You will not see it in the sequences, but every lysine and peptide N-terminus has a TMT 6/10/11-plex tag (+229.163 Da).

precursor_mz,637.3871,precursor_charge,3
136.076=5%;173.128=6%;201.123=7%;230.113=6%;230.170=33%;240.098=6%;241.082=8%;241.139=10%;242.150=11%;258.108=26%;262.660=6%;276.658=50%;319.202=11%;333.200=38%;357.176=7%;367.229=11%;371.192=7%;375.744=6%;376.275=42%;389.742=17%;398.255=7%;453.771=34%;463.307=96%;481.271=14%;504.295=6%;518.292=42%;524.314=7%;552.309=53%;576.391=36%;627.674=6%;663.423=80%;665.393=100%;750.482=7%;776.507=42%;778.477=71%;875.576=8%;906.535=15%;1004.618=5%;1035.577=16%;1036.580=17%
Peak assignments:
ion	m/z
y1 +K	376.28
y2 +S	463.31
y3 +L	576.39
y4 +S	663.42
y5 +L	776.51
y6 +V	875.58
y7 +E	1004.62
b1 +H	367.23
b2 +N	481.27
b2++	241.14
b3 +A	552.31
b3++	276.66
b4 +L	665.39
b4++	333.20
b5 +I	778.48
b5++	389.74
b6 +Q	906.54
b6++	453.77
b7 +E	1035.58
b7++	518.29
a3	524.31
a5	750.48
internal LS-CO	173.13
internal LS	201.12
internal QE-CO	230.11
internal QE-H2O	240.10
internal IQ	242.15
internal QE	258.11
internal QEV	357.18
internal IQE	371.19
cleaved tag	230.17
b7 M+1	1036.58
Best hit: HNALIQEVLSLSK (near certain, 99%)
Modified residues: only the fixed ones
Theoretical neutral mass: 1909.1402 Da
Precursor mass error: -0.4 ppm
From protein: Cullin-2 (Cul2, Q9V9R2)
Precursor neutral mass: 1909.139 Da
Order taken from the database: none

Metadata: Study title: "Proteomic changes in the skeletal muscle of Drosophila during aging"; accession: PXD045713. Sample source (organism): Drosophila melanogaster. Experimental condition: run type: fraction series; strain: w1118; material: thorax (skeletal muscle), male; mixed conditions: age 1 week and 8 weeks; fraction: 7. Protein digestion was performed with trypsin. Setup: Orbitrap Fusion, HCD.